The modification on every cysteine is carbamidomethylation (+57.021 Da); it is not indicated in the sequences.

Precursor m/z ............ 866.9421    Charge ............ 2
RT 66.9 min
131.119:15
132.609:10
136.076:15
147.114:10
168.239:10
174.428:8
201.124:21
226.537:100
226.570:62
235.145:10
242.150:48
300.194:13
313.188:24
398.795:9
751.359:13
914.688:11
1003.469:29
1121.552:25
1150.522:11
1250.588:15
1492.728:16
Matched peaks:
y1+ +K	147.114
y7+	751.359
y11+	1121.552
y12+ +E	1250.588
b2+ +LQ	242.150
b3+ +A	313.188
What it could be:
1) LQAAVEGEALGAFAEEK (prob. 90%)
Modified residues: none | Intensity explained: 28% | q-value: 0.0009 | Protein: Protein transport protein SEC31 (FOMPIDRAFT_1021433, S8ESB8)

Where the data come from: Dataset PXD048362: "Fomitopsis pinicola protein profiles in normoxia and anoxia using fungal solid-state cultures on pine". Species: Fomitopsis pinicola. Proteolytic enzyme: trypsin. What were the spectra measured on? Orbitrap Exploris 480.